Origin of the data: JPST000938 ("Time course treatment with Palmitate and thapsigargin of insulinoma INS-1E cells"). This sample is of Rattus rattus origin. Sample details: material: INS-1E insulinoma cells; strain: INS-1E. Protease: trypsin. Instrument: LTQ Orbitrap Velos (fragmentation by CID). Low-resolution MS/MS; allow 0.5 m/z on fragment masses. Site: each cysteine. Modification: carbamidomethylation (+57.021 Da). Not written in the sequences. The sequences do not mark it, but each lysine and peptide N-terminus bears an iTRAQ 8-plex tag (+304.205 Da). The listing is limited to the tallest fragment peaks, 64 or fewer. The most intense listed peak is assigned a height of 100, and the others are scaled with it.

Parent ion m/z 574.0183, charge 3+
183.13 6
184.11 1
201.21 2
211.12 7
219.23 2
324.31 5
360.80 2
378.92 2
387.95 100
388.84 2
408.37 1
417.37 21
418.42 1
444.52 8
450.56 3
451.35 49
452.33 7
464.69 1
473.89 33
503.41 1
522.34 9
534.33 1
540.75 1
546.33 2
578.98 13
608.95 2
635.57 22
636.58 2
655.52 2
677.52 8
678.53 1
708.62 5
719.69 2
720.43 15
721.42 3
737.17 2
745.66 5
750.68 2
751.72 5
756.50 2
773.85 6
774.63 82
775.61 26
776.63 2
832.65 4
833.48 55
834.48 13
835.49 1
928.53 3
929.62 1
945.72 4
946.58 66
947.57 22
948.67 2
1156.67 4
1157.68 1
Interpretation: DNGELLPILK
How sure: 0.99
Modified residues: only the fixed ones
Molecular formula: C64[13C]14H134N18[15N]2O22
Calculated mass: 1719.0392 Da
Error: -3.6 ppm
Backbone bonds with an ion: 7 of 9
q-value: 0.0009
Stretches of unproven order: D1-N2, G3-E4
Ion assignments: y1 451.35 | y3 677.52 | y4 774.63 | y4^2 387.95 | y5^2 444.52 | b2 534.33 | b4 720.43 | b5 833.48 | b5^2 417.37 | b6 946.58 | b6^2 473.89 | b7^2 522.34 | b8 1156.67 | b8^2 578.98 | b9^2 635.57 | b6-18 928.53 | y1 isotope 452.33 | y3 isotope 678.53 | b4 isotope 721.42 | y4 isotope 775.61 | b5 isotope 834.48 | b6-18 isotope 929.62 | b6 isotope 947.57 | b8 isotope 1157.68